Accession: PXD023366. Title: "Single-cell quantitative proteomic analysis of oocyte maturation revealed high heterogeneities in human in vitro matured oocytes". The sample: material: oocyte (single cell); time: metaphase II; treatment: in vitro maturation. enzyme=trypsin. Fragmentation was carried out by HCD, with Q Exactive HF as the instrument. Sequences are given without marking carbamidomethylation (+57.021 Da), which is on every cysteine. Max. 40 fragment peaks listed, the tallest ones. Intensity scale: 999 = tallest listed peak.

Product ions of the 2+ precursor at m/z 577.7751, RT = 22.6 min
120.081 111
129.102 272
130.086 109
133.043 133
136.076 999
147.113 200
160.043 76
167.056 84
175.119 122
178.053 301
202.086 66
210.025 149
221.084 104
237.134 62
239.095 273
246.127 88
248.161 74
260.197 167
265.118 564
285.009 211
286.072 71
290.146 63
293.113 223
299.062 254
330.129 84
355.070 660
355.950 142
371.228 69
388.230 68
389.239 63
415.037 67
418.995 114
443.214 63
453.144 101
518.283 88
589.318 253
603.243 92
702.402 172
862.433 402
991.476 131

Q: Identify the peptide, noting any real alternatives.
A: YECLAEEIK (99%)

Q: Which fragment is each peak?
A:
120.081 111 unassigned
129.102 272 y1-18
130.086 109 y1-17
133.043 133 imm(C(cam))
136.076 999 imm(Y)
147.113 200 y1
160.043 76 unassigned
167.056 84 unassigned
175.119 122 unassigned
178.053 301 unassigned
202.086 66 unassigned
210.025 149 unassigned
221.084 104 unassigned
237.134 62 unassigned
239.095 273 unassigned
246.127 88 unassigned
248.161 74 unassigned
260.197 167 y2
265.118 564 a2
285.009 211 unassigned
286.072 71 unassigned
290.146 63 unassigned
293.113 223 b2
299.062 254 unassigned
330.129 84 internal AEE
355.070 660 unassigned
355.950 142 unassigned
371.228 69 y3-18
388.230 68 unassigned
389.239 63 y3
415.037 67 unassigned
418.995 114 unassigned
443.214 63 internal LAEE
453.144 101 b3
518.283 88 y4
589.318 253 y5
603.243 92 unassigned
702.402 172 y6
862.433 402 y7
991.476 131 y8

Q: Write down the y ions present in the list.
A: y1, y2, y3, y4, y5, y6, y7 and y8.

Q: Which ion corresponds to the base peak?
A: That peak, m/z 136.076, is imm(Y): the immonium ion of tyrosine.

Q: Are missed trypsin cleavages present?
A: There are none.